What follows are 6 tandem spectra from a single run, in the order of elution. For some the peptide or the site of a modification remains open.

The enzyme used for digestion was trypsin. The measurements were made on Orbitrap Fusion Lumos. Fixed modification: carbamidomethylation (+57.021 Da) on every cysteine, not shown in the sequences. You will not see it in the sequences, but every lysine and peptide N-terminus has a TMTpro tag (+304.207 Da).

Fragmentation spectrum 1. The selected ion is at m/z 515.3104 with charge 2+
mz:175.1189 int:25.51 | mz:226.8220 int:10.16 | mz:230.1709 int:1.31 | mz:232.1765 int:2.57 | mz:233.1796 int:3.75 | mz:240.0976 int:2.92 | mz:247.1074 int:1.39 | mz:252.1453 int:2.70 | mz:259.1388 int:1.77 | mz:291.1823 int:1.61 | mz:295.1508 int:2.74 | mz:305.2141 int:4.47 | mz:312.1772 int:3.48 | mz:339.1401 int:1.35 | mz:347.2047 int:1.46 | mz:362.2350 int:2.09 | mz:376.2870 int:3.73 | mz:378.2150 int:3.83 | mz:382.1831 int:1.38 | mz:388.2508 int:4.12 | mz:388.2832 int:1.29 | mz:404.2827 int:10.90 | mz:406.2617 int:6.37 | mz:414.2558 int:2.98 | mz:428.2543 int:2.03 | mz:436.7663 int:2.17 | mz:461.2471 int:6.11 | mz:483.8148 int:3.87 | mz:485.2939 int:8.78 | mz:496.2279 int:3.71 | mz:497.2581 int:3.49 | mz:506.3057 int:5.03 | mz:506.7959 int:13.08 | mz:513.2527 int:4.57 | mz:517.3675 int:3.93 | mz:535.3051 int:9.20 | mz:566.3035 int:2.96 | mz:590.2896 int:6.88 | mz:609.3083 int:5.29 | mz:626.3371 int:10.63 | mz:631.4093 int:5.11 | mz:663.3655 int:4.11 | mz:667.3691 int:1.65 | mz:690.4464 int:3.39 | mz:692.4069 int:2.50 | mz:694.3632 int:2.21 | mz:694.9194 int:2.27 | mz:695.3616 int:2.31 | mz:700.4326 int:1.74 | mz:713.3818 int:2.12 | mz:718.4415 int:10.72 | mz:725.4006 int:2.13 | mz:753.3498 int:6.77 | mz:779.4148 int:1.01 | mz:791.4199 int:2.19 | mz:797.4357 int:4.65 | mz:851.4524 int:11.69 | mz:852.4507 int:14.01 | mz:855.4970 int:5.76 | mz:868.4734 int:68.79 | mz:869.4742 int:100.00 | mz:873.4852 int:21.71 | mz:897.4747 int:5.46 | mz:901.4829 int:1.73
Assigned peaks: {"175.1189": "y1 +R", "312.1772": "y2 +H", "513.2527": "y5 +GGS", "626.3371": "y6 +L", "404.2827": "b1 +V", "517.3675": "b2 +L", "631.4093": "b4 +GG", "718.4415": "b5 +S", "855.4970": "b6 +H", "428.2543": "b6^2", "295.1508": "y2-NH3", "382.1831": "y3-NH3", "496.2279": "y5-NH3", "609.3083": "y6-NH3", "700.4326": "b5-H2O", "376.2870": "a1", "690.4464": "a5", "506.3057": "p-H2O^2", "506.7959": "p-NH3^2", "339.1401": "int. GGSH", "305.2141": "cleaved tag"}
Putative peptide: VLGGSHR
Posterior probability: 0.95
Mods: only the fixed ones
Mass error: +1.0 ppm
Neutral mass: 1028.606 Da
Further peaks fit a co-eluting peptide: TEQQYENATR (3+), giving y3 347.2047, y4 461.2471, b2 535.3051, y5 590.2896, b3 663.3655, y6 753.3498, b4 791.4199

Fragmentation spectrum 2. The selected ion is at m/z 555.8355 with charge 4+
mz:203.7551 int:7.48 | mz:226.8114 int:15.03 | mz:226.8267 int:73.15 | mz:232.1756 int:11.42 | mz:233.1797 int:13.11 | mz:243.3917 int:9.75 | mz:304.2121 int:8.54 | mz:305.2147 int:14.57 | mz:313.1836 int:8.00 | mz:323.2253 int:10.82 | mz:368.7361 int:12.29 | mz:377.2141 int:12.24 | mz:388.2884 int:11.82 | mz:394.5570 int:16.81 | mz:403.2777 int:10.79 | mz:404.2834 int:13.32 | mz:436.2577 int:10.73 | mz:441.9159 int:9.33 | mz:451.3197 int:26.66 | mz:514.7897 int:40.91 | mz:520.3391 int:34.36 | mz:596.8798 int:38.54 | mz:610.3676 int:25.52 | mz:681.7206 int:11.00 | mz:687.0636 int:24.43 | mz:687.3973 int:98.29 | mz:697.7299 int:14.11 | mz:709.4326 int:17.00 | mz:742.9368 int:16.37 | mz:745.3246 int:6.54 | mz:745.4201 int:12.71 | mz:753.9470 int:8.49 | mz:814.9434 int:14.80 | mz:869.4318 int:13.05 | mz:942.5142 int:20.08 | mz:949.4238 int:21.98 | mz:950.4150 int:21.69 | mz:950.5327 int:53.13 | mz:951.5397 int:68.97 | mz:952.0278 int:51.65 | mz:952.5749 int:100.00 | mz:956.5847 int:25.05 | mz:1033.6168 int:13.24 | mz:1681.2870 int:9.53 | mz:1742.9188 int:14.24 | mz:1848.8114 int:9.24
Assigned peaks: {"451.3197": "y1 +K", "304.2121": "y2^2 +R", "368.7361": "y3^2 +E", "514.7897": "y5^2 +YE", "596.8798": "b6^2", "742.9368": "b8^2 +YE", "305.2147": "cleaved tag"}
Putative peptide: GKVIADYEERK
Posterior probability: 0.90
Mods: only the fixed ones
Mass error: +1.5 ppm
Neutral mass: 2219.313 Da

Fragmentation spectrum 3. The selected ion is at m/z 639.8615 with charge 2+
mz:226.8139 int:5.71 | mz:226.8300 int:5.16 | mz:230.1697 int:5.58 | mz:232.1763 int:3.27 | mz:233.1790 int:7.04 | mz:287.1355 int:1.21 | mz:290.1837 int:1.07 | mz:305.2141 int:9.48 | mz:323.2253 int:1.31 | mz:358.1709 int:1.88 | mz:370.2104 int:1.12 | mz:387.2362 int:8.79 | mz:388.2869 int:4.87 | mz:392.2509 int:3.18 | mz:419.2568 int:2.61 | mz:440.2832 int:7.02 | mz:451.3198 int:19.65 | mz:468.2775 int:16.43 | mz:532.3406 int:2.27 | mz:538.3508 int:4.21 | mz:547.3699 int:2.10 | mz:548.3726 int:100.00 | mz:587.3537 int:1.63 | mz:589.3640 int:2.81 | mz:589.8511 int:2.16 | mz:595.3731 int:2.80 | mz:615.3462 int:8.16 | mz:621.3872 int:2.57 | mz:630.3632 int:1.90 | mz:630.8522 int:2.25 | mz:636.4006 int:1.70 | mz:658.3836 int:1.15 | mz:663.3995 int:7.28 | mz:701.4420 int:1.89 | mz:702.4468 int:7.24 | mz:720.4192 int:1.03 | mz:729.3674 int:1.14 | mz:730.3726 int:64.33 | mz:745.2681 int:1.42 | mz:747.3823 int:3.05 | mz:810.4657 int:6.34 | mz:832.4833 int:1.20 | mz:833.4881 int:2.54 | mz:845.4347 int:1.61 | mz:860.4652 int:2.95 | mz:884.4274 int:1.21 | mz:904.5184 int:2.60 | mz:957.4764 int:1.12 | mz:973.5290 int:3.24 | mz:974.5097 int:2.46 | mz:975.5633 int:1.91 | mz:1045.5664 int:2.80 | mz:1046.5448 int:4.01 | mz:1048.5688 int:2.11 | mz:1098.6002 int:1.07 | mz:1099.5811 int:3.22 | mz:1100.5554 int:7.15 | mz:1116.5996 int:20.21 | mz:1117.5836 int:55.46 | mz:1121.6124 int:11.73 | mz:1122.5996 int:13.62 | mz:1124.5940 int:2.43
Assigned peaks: {"747.3823": "y7", "860.4652": "y8 +L", "419.2568": "b1 +N", "532.3406": "b2 +L", "589.3640": "b3 +G", "702.4468": "b4 +L", "833.4881": "b5 +M", "904.5184": "b6 +A", "975.5633": "b7 +A", "287.1355": "y2-NH3", "358.1709": "y3-NH3", "729.3674": "y7-H2O", "630.8522": "p-H2O^2", "305.2141": "cleaved tag"}
Putative peptide: NLGLMAAER
Posterior probability: 0.75
Alternative assignments: NIGLMAAER (prob. 0.15)
Neutral mass: 1277.708 Da

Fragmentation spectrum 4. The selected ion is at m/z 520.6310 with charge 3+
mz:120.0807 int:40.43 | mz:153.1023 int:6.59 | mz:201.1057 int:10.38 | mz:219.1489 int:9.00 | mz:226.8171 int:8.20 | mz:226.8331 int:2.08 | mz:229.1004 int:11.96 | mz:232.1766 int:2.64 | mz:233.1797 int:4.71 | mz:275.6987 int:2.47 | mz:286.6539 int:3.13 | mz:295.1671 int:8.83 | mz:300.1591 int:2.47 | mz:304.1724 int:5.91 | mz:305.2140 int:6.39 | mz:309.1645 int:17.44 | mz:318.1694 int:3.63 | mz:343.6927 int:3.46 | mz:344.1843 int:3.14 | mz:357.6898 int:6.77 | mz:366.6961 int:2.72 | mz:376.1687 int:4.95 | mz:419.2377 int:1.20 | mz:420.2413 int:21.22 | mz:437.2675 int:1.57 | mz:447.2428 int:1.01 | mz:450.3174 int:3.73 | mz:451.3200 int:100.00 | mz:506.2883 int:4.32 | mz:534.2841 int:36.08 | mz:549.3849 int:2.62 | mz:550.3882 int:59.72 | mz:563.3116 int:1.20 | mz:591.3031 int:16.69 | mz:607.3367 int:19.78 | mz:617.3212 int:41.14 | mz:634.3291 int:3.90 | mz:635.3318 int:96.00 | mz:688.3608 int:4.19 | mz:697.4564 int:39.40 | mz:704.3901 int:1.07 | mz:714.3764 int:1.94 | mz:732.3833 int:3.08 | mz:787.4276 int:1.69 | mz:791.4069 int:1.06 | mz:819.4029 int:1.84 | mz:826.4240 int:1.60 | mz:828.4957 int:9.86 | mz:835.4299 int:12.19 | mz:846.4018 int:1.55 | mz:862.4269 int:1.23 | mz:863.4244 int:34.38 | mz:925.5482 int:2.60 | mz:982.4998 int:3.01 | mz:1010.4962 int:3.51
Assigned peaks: {"451.3200": "y1 +K", "550.3882": "y2 +V", "275.6987": "y2^2", "697.4564": "y3 +F", "828.4957": "y4 +M", "925.5482": "y5 +P", "420.2413": "b1 +D", "534.2841": "b2 +N", "635.3318": "b3 +T", "732.3833": "b4 +P", "863.4244": "b5 +M", "1010.4962": "b6 +F", "617.3212": "b3-H2O", "714.3764": "b4-H2O", "846.4018": "b5-NH3", "506.2883": "a2", "607.3367": "a3", "704.3901": "a4", "835.4299": "a5", "982.4998": "a6", "201.1057": "int. PM-CO", "229.1004": "int. PM", "376.1687": "int. PMF", "120.0807": "immonium F", "305.2140": "cleaved tag"}
Putative peptide: DNTPMFVK
Posterior probability: 0.99
Mods: only the fixed ones
Mass error: +2.4 ppm
Neutral mass: 1558.871 Da

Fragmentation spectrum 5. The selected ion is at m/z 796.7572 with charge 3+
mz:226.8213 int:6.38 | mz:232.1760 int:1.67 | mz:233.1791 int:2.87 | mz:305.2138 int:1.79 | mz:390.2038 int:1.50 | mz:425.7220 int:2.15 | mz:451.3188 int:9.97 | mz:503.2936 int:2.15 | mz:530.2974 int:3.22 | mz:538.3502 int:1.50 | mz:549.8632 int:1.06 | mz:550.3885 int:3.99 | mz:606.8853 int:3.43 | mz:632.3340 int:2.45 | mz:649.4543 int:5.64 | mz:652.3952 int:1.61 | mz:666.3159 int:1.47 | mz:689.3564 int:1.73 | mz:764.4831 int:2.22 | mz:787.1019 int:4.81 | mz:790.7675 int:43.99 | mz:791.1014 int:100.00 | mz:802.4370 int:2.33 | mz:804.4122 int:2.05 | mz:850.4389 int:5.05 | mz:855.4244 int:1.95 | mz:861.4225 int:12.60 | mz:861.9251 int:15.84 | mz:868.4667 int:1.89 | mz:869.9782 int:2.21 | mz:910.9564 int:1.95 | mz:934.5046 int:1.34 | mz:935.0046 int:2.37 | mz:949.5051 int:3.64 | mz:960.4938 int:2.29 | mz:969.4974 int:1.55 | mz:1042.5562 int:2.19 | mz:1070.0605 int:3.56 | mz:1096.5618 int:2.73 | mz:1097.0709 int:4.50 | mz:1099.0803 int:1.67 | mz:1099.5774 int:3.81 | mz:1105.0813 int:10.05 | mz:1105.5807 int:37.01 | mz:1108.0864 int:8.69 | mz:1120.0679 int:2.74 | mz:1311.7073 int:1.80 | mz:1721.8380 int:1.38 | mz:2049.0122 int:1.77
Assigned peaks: {"451.3188": "y1 +K", "538.3502": "y2 +S", "652.3952": "y3 +N", "868.4667": "y5 +TD", "666.3159": "b3 +NCS", "850.4389": "b5 +LA", "949.5051": "b6 +V", "305.2138": "cleaved tag"}
Putative peptide: NCSLAVLNSGSLTDNSK
Posterior probability: 0.90
Mods: only the fixed ones
Mass error: -4.8 ppm
Neutral mass: 2387.250 Da

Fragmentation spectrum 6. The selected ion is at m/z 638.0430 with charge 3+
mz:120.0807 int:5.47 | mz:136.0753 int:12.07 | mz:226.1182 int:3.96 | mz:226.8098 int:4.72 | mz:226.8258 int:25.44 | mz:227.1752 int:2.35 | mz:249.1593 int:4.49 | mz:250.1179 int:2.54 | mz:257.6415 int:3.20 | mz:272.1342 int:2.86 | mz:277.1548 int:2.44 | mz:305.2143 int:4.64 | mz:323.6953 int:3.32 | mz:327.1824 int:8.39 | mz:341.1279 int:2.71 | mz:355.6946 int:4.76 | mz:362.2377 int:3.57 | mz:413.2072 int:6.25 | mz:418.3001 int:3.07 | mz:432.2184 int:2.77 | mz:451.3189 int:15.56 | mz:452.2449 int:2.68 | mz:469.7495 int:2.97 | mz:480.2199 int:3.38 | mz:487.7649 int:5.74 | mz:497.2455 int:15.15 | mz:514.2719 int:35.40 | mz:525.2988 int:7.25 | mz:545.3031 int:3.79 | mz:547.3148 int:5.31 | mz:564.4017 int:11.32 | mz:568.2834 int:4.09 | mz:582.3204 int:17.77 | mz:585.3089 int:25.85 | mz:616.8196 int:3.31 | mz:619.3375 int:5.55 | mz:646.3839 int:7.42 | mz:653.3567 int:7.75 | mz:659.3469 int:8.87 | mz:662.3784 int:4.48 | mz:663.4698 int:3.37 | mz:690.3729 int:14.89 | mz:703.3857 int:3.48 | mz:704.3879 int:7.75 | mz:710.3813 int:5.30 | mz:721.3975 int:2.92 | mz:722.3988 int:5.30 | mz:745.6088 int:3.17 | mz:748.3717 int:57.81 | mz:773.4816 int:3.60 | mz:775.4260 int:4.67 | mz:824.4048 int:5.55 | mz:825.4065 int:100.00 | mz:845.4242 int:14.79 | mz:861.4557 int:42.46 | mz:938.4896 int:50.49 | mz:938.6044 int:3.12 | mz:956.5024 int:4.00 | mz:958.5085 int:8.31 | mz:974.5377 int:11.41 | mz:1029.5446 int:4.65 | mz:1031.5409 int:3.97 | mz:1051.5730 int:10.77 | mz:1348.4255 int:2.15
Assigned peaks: {"451.3189": "y1 +K", "564.4017": "y2 +L", "663.4698": "y3 +V", "938.6044": "y6 +GFA", "547.3148": "b2 +NQ", "646.3839": "b3 +V", "775.4260": "b4 +E", "1031.5409": "b7 +QAG", "956.5024": "b6-H2O", "120.0807": "immonium F", "305.2143": "cleaved tag"}
Putative peptide: NQVEQAGFAVLK
Posterior probability: 0.90
Mods: only the fixed ones
Mass error: -0.2 ppm
Neutral mass: 1911.107 Da
Further peaks fit a co-eluting peptide: GYGAGDLILYAPQNR (3+), giving y4 514.2719, b2 525.2988, b3 582.3204, y5 585.3089, b4 653.3567, b5 710.3813, y6 748.3717, b6 825.4065, y7 861.4557, b7 938.4896, y8 974.5377, b8 1051.5730